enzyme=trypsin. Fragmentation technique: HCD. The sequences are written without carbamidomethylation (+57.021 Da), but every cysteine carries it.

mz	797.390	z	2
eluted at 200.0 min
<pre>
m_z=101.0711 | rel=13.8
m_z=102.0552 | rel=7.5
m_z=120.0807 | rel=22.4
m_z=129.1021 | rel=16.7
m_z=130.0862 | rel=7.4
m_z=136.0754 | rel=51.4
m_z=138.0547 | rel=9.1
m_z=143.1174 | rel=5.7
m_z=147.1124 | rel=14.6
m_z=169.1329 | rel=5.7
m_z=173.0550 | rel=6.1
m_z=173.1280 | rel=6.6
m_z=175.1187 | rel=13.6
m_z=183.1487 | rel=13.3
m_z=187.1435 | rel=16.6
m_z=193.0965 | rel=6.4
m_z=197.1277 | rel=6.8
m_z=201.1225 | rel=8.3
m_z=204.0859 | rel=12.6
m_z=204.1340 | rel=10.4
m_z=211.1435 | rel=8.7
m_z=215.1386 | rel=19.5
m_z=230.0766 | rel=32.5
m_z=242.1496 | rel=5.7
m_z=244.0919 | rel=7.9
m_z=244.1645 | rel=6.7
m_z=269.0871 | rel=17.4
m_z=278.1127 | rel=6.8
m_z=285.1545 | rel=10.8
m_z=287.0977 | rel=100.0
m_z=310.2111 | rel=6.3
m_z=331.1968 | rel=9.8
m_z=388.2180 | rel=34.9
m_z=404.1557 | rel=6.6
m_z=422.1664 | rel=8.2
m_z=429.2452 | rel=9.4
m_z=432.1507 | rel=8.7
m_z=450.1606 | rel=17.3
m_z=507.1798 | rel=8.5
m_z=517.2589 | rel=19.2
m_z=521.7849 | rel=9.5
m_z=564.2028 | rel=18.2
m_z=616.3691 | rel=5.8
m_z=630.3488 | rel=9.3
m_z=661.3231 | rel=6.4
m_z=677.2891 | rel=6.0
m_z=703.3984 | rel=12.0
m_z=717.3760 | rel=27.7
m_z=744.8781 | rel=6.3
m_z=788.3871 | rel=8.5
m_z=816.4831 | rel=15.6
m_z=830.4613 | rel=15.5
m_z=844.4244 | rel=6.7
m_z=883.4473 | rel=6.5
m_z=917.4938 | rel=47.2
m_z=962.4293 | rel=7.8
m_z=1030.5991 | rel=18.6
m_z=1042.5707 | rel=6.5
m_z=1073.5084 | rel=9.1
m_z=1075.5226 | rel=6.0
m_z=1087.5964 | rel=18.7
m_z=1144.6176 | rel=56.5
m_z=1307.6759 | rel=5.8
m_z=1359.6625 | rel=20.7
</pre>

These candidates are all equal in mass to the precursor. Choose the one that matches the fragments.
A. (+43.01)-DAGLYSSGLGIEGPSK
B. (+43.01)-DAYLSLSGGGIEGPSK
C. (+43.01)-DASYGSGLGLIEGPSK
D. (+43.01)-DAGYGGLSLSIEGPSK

D, namely (+43.01)-DAGYGGLSLSIEGPSK.

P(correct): 99%
Peak labels: immonium E at 102.0552; y1-18 at 129.1021; y1-17 at 130.0862; immonium Y at 136.0754; y1 at 147.1124; int(LS-28) at 173.1280; int(LS) at 201.1225; b2 at 230.0766; b3-18 at 269.0871; int(GYG) at 278.1127; b3 at 287.0977; y3 at 331.1968; y4 at 388.2180; a4 at 422.1664; b4-18 at 432.1507; b4 at 450.1606; b5 at 507.1798; y5 at 517.2589; b6 at 564.2028; y6 at 630.3488; b7 at 677.2891; y7 at 717.3760; p-18^2+ at 788.3871; y8 at 830.4613; y9 at 917.4938; y11 at 1087.5964; y12 at 1144.6176; y13 at 1307.6759